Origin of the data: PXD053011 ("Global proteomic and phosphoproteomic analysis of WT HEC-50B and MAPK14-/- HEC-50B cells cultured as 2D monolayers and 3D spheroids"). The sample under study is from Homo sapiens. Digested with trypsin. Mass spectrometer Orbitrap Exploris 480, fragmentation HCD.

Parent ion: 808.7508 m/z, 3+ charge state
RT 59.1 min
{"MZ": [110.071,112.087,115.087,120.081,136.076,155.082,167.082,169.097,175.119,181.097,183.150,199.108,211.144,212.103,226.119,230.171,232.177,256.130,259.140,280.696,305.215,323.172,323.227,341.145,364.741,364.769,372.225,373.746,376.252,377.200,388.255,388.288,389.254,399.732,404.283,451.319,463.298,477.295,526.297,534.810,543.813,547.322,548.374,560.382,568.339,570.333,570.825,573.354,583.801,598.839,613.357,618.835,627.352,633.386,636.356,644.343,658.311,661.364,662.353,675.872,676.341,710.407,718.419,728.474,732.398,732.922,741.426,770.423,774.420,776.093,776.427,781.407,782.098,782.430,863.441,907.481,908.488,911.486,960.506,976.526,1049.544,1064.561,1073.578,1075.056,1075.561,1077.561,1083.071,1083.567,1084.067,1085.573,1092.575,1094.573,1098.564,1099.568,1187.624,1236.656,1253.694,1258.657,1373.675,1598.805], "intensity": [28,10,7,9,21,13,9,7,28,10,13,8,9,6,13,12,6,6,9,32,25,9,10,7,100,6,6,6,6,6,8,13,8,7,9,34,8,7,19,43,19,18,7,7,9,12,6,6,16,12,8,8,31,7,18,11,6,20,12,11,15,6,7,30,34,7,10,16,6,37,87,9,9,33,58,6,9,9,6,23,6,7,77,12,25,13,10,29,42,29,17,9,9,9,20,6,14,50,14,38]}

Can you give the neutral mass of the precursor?
2423.231 Da, the result of (m/z minus 1.00728) times 3.

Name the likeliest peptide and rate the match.
[TMTpro]-VRVS[Phospho]PQDANPLMANGTLTR, 99%

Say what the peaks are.
112.087 is Imm-R-NH3; 175.119 is y1; 183.150 is int. PL-CO; 211.144 is int. PL; 212.103 is int. NP; 226.119 is int. PQ; 259.140 is y2-NH3; 280.696 is b2^2+; 305.215 is whole tag; 341.145 is int. PQD; 364.741 is b4-H3PO4^2+; 372.225 is y3-NH3; 389.254 is y3; 404.283 is b1; 477.295 is b6-H3PO4^2+; 534.810 is b7-H3PO4^2+; 547.322 is y5; 560.382 is b2; 570.333 is b8-H3PO4^2+; 583.801 is b7^2+; 627.352 is b9-H3PO4^2+; 644.343 is y6-NH3; 661.364 is y6; 675.872 is b10-H3PO4^2+; 676.341 is b9^2+; 728.474 is b4-H3PO4; 732.398 is y7; 776.093 is prec-H3PO4^3+; 776.427 is prec-H3PO4^3+ iso1; 781.407 is b11^2+; 863.441 is y8; 976.526 is y9; 1073.578 is y10; 1075.056 is b17^2+; 1075.561 is b17^2+ iso1; 1187.624 is y11; 1253.694 is b9-H3PO4; 1258.657 is y12; 1373.675 is y13; 1598.805 is y15

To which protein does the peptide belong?
Catenin delta-1 (CTNND1, O60716), residues 44 to 62.